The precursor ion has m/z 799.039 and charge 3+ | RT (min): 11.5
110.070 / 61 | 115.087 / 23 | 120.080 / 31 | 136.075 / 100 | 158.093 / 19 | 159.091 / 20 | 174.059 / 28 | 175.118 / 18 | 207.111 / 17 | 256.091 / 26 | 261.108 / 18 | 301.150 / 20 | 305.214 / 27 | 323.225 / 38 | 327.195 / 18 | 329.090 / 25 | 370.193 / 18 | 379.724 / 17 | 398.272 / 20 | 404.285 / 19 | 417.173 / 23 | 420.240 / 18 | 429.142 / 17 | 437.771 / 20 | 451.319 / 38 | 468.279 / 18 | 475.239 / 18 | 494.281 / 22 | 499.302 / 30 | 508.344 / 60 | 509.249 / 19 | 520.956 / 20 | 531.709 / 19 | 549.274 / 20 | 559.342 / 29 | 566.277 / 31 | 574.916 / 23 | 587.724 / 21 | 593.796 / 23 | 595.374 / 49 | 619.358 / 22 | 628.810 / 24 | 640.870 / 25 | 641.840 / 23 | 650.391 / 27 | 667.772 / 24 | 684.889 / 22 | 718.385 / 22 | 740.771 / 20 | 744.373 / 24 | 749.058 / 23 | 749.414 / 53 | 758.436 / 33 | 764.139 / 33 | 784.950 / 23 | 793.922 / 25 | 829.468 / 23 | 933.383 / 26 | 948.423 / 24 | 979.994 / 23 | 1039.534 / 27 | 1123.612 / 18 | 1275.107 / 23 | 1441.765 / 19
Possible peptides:
#1 (ac)-MEGC(cam)VSNLM(ox)VC(cam)NLAYSGK(tmtpro): probable, 90%
Mods: acetylation on the N-terminus, carbamidomethylation on C4, oxidation on M9, carbamidomethylation on C11 and a TMTpro tag on K18
Molecular formula: C93[13C]7H164N24[15N]2O33S4
Intensity explained: 25%
Protein match: 26S proteasome non-ATPase regulatory subunit 10 (PSMD10, O75832)
Residues: 1-18
Protein's organism: Homo sapiens
Neutral mass: 2394.095 Da
Peak assignments: 451.319 is y1 | 508.344 is y2 | 595.374 is y3 | 758.436 is y4 | 379.724 is y4^2 | 829.468 is y5 | 174.059 is b1 | 933.383 is b8 | 301.150 is internal VSN | 136.075 is Y immonium | 305.214 is tag ion

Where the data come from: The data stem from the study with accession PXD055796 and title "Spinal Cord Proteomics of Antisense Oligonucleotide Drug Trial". Sampled organism(s): Homo sapiens. The sample: run type: fraction series; material: spinal cord tissue; extract: high-pH reversed-phase peptide fraction; fraction: 86. Peptides were generated by digestion with trypsin. Spectra were acquired by HCD fragmentation; the instrument was Orbitrap Astral.